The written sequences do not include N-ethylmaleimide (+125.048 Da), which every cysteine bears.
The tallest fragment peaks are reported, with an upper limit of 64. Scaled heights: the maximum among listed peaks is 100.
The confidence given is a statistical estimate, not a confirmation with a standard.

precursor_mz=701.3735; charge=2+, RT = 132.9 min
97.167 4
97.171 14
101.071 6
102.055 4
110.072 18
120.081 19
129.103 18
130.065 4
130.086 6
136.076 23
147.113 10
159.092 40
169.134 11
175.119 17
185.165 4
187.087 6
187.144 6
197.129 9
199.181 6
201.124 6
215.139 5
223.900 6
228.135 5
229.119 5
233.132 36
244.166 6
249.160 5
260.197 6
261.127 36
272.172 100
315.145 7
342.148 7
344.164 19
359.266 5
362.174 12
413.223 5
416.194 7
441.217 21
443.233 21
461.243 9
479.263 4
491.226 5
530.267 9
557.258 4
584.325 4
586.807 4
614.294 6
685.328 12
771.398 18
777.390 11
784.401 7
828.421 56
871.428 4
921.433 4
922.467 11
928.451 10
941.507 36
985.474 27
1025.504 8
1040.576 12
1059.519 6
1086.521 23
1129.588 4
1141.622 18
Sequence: M(+15.99)LTVLGPISSDPR (secure, 99%)
Molecular formula: C60H104N16O20S; Error: -0.6 ppm; Share of listed intensity explained: 49%; Backbone bonds with an ion: 7 of 12; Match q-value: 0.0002; Protein: Short stop, isoform H (shot, A1Z9J3); Residues: 5814-5826; Species: Drosophila melanogaster; Residues whose order the peaks leave open: M1-L2, P7-D11
Annotation: 175.119 [y1], 272.172 [y2], 771.398 [y7], 828.421 [y8], 941.507 [y9], 1040.576 [y10], 1141.622 [y11], 261.127 [b2], 362.174 [b3], 461.243 [b4], 197.129 [b2-CH4SO], 344.164 [b3-H2O], 443.233 [b4-H2O], 233.132 [a2], 187.144 [LT-CO internal], 201.124 [TV internal], 215.139 [LT internal]

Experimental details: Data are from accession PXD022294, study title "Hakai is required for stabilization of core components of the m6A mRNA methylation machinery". The sample was taken from Drosophila melanogaster. Peptides were produced with trypsin as the protease. The mass spectrometer used was Q Exactive Plus, with HCD as the fragmentation method.